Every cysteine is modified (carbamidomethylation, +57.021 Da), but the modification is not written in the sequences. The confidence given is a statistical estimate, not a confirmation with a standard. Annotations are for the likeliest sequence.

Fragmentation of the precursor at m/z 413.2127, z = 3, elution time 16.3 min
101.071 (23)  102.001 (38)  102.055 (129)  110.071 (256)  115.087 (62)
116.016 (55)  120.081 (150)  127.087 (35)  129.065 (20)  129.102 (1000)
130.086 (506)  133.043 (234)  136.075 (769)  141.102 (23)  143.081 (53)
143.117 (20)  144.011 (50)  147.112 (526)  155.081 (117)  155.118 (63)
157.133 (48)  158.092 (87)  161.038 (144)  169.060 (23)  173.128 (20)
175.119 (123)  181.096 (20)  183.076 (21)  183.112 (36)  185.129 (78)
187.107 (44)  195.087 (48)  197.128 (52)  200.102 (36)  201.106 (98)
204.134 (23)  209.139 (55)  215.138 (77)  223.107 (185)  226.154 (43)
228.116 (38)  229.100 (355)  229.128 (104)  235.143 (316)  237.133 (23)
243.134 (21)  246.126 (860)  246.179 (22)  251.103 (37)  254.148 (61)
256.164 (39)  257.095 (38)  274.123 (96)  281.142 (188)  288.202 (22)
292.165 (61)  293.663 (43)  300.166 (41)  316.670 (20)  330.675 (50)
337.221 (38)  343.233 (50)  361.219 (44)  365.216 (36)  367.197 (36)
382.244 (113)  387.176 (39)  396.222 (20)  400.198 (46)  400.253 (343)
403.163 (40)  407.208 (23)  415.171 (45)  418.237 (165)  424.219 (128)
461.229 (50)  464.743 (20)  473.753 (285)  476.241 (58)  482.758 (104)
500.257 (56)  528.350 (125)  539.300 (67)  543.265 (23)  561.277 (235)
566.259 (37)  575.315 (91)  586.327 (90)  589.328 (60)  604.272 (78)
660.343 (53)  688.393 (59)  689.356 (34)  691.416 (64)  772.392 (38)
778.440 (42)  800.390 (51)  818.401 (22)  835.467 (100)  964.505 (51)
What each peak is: 129.102 [y1-H2O], 246.126 [a2], 136.075 [Imm-Y], 147.112 [y1], 130.086 [y1-NH3], 400.253 [y4], 473.753 [y9-H2O(2+)], 133.043 [a1], 223.107 [int SY-CO], 418.237 [y8(2+)], 102.055 [Imm-E], 528.350 [y5], 155.081 [int GP], 382.244 [y4-H2O], 482.758 [y9(2+)], 835.467 [y8], 274.123 [b2], 215.138 [int IE-CO], 539.300 [y10(2+)], 691.416 [y6], 292.165 [int YK], 254.148 [int GPV], 197.128 [int PV], 964.505 [y9], 343.233 [y3], 778.440 [y7], 403.163 [b3], 256.164 [y5-NH3(2+)], 251.103 [int SY], 127.087 [int GP-CO], 407.208 [precursor-H2O(3+)], 246.179 [y2], 243.134 [int IE]
Best hit: CIEGSYKGPVK (0.99)
PTMs: only the fixed ones | Elemental formula: C54H88N14O17S | Theoretical neutral mass: 1236.6173 Da | Explained intensity: 59% | Protein: Attractin (ATRN, O75882) | Position in protein: 1016-1026 | Measured neutral mass: 1236.616 Da | Order taken from the database: none

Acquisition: The specimen is from Homo sapiens. Sample details: material: ejaculated spermatozoa. The proteins were cleaved with trypsin. Fragmented by HCD.